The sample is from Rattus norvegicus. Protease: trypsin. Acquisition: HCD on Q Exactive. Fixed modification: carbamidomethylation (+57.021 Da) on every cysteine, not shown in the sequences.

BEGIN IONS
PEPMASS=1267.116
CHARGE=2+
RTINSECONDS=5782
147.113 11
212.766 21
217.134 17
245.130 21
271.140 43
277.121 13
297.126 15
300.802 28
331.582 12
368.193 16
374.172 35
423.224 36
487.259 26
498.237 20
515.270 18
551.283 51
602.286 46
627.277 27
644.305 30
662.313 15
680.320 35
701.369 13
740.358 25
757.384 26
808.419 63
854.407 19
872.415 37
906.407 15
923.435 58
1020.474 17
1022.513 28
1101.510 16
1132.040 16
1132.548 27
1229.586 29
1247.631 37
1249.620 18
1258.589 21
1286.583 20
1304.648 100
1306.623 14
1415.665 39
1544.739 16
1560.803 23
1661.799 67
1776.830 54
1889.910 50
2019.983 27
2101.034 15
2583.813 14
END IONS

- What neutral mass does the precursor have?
  The expression (m/z − 1.00728) × 2 evaluates to 2532.217 Da.

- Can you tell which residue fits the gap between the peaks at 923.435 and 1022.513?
  The residue matching the gap of 99.078 is valine (V), residue mass 99.068.

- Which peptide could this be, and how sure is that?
  - VGNPFELDTQQGPQVDKEQFEK (confidence 0.99)

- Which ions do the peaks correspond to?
  y1 = 147.11 | int. PF-CO = 217.13 | int. PF = 245.13 | b3 = 271.14 | b4 = 368.19 | int. PFE = 374.17 | y3 = 423.22 | int. PFEL = 487.26 | b5-NH3 = 498.24 | b5 = 515.27 | y4 = 551.28 | int. PFELD = 602.29 | b6-NH3 = 627.28 | b6 = 644.31 | y5-H2O = 662.31 | y5 = 680.32 | b7-NH3 = 740.36 | b7 = 757.38 | y6 = 808.42 | b8-H2O = 854.41 | b8 = 872.42 | y7-NH3 = 906.41 | y7 = 923.44 | y8 = 1022.51 | b10 = 1101.51 | y19²⁺ = 1132.04 | y9-H2O = 1132.55 | b11 = 1229.59 | y10 = 1247.63 | precursor-NH3²⁺ = 1258.59 | b12 = 1286.58 | y11 = 1304.65 | y12-NH3 = 1415.67 | y14 = 1661.80 | y15 = 1776.83 | y16 = 1889.91

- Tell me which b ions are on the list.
  b3, b4, b5, b6, b7, b8, b10, b11 and b12.

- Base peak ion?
  The ion y11 gives the peak at m/z 1304.648; it corresponds to the last 11 residues (GPQVDKEQFEK), charge 1+.

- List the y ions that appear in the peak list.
  y1, y3, y4, y5, y6, y7, y8, y10, y11, y14, y15, y16 and y19.